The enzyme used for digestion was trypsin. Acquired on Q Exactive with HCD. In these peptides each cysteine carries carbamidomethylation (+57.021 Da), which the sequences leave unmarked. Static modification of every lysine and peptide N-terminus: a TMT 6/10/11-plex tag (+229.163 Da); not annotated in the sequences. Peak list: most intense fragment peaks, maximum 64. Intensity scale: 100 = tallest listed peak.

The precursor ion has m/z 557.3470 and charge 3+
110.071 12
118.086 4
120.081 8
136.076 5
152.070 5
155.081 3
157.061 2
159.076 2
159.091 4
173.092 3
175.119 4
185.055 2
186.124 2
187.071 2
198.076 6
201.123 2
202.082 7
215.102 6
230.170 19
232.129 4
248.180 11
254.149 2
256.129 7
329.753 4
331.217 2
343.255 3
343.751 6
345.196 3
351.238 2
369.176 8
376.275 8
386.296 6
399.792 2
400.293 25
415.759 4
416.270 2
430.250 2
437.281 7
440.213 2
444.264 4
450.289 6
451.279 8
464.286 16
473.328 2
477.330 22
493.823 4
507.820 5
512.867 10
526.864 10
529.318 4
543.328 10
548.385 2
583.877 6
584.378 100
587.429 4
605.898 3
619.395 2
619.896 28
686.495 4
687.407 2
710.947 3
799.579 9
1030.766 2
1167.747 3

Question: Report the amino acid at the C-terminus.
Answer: V, that is, valine.

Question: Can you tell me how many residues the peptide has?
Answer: Residue count: 12.

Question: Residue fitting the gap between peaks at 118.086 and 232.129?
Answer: Gap 114.043: asparagine (N), residue mass 114.043.

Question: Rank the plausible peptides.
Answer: KVLPGVDALSNV (confidence 99%)

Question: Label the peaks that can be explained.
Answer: 118.09 y1, 155.08 int PG, 159.08 int DA-CO, 187.07 int DA, 201.12 int LS, 202.08 int SN, 215.10 y2-NH3, 230.17 tag ion, 232.13 y2, 254.15 int PGV, 343.75 b2(2+), 369.18 int PGVD, 400.29 b3(2+), 440.21 int PGVDA, 477.33 b5(2+), 526.86 b6(2+), 584.38 b7(2+), 587.43 b1, 619.90 b8(2+), 686.50 b2, 710.95 b10-H2O(2+), 799.58 b3, 1167.75 b7

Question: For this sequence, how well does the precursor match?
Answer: Calc. m/z 557.3466, error +0.7 ppm.

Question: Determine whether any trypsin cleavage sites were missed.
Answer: The sequence shows 1: after K1.

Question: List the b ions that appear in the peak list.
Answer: b1, b2, b3, b5, b6, b7 and b8.

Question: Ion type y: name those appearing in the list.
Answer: y1 and y2.